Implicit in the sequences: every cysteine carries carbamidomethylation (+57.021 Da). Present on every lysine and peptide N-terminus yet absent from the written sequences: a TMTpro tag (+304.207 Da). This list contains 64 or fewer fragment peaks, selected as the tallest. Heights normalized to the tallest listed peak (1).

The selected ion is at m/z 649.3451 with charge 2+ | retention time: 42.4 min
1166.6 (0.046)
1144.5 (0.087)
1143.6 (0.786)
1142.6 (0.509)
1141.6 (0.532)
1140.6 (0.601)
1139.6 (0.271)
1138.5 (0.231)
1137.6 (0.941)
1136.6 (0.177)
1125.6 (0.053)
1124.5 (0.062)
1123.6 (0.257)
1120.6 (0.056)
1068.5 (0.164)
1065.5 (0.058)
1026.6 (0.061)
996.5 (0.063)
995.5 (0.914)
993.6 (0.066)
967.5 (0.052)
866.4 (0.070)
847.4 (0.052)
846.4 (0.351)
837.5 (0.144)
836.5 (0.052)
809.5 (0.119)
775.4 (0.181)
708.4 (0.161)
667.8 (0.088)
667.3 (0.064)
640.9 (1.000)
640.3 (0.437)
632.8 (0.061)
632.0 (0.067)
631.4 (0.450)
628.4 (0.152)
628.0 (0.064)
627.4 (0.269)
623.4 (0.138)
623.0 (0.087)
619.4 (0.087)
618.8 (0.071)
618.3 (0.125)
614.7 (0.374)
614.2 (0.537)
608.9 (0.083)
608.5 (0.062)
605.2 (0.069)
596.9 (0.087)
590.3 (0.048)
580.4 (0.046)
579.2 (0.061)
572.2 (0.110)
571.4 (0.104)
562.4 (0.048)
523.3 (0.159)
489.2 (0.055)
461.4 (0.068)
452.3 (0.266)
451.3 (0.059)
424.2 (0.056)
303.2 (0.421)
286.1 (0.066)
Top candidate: FAGQTGEQR (confident)
Modifications: only the fixed ones
Molecular formula: C49[13C]7H89N15[15N]2O18
Monoisotopic mass: 1296.6747 Da
Matched intensity: 29%
Cleavages seen: 8 of 8
Protein's organism: Streptomyces formicae
Observed mass: 1296.676 Da
Order not fixed by the main ion series: none
Fragment ions: 995.5 -> b7; 640.3 -> parent-H2O²⁺; 303.2 -> y2; 846.4 -> y8; 452.3 -> b1; 1123.6 -> b8; 775.4 -> y7; 708.4 -> b4; 523.3 -> b2; 809.5 -> b5; 866.4 -> b6; 286.1 -> y2-NH3; 996.5 -> b7 M+1; 1124.5 -> b8 M+1; 489.2 -> y4; 967.5 -> a7; 847.4 -> y8 M+1; 562.4 -> b3-H2O; 590.3 -> y5; 580.4 -> b3

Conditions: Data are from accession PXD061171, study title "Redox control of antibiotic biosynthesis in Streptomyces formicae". The sample was sourced from Streptomyces formicae. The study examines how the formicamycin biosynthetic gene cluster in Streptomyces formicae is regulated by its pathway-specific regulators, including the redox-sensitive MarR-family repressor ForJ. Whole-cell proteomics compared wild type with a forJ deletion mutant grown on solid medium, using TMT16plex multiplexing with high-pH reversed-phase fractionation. Sample conditions: material: whole-cell biomass; medium: SFM agar; time: 5 days growth. Protease used: trypsin. Fragmentation: CID; instrument: Orbitrap Eclipse. Fragment tolerance: 0.5 m/z.